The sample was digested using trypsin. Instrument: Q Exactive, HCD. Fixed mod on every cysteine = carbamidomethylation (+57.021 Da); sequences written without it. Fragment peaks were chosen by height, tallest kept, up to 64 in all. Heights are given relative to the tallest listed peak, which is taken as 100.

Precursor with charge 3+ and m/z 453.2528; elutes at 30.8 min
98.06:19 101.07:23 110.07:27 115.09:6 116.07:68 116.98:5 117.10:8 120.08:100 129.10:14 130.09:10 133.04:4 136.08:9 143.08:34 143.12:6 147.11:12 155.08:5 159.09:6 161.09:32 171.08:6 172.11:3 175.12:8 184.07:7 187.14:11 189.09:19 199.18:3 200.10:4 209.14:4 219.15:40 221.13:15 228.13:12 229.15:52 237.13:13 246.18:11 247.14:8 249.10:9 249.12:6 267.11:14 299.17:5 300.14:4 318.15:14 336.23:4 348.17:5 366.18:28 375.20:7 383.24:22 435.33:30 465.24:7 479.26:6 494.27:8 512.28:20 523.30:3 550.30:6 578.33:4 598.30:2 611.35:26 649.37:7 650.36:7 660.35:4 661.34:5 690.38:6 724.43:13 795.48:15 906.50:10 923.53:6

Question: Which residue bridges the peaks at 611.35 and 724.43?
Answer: Subtraction gives 113.08, which matches the residue mass of leucine or isoleucine (L/I) (113.08).

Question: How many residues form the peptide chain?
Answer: It contains 12 residues.

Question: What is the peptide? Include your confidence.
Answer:
  STFVQALVEHVK (very strong)

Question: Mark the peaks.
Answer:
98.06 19 unknown
101.07 23 Q immonium
110.07 27 H immonium
115.09 6 unknown
116.07 68 unknown
116.98 5 unknown
117.10 8 unknown
120.08 100 F immonium
129.10 14 y1-18
130.09 10 y1-17
133.04 4 unknown
136.08 9 unknown
143.08 34 unknown
143.12 6 unknown
147.11 12 y1
155.08 5 unknown
159.09 6 unknown
161.09 32 a2
171.08 6 b2-18
172.11 3 int(QA-28)
175.12 8 unknown
184.07 7 unknown
187.14 11 unknown
189.09 19 b2
199.18 3 unknown
200.10 4 int(QA)
209.14 4 int(HV-28)
219.15 40 int(FV-28)
221.13 15 int(TF-28)
228.13 12 int(VQ)
229.15 52 y2-17
237.13 13 int(HV)
246.18 11 y2
247.14 8 int(FV)
249.10 9 int(EH-18)
249.12 6 int(TF)
267.11 14 int(EH)
299.17 5 int(VQA)
300.14 4 unknown
318.15 14 b3-18
336.23 4 unknown
348.17 5 int(VEH-18)
366.18 28 int(VEH)
375.20 7 int(FVQ)
383.24 22 y3
435.33 30 unknown
465.24 7 int(VEHV)
479.26 6 int(LVEH)
494.27 8 y4-18
512.28 20 y4
523.30 3 unknown
550.30 6 unknown
578.33 4 unknown
598.30 2 unknown
611.35 26 y5
649.37 7 unknown
650.36 7 unknown
660.35 4 unknown
661.34 5 unknown
690.38 6 unknown
724.43 13 y6
795.48 15 y7
906.50 10 y8-17
923.53 6 y8

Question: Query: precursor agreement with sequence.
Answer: m/z (calc) = 453.2540; error = -2.6 ppm.